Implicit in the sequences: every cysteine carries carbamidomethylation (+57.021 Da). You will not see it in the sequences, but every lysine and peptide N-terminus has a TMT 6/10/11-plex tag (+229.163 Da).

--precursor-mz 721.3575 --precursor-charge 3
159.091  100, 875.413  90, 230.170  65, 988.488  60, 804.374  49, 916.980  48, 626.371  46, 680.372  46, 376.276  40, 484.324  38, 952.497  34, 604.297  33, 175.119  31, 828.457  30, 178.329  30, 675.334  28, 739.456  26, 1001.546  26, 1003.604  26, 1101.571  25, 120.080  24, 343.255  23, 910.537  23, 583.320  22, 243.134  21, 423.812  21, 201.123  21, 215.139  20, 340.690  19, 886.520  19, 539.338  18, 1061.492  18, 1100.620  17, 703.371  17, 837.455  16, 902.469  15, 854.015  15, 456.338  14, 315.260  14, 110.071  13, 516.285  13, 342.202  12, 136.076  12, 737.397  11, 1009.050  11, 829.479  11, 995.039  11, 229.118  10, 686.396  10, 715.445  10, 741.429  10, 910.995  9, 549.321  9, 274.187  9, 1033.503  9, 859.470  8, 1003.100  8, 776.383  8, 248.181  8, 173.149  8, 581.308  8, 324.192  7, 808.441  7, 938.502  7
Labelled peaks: y1 175.119 | y2 274.187 | y4 484.324 | y6 741.429 | y7 828.457 | y8 988.488 | y9 1101.571 | b4 604.297 | b5 675.334 | b6 804.374 | b7 875.413 | b8 1061.492 | a6 776.383 | a8 1033.503 | imm(W) 159.091 | cleaved tag 230.170
Assignment: DAGMAEAWLCSQEPLVR [99%]
PTMs: only the fixed ones
Monoisotopic mass: 2161.0499 Da
Backbone bonds with an ion: 11 of 16
Protein: Spectrin beta chain, non-erythrocytic 2 (SPTBN2, O15020)
Stretches of unproven order: D1-M4, Q12-E13, P14-L15

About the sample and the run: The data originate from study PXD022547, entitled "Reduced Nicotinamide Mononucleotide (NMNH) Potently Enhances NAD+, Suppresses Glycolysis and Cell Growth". This sample is of Homo sapiens origin. Cleaved with trypsin. The mass spectrometer used was Orbitrap Fusion Lumos, with HCD as the fragmentation method.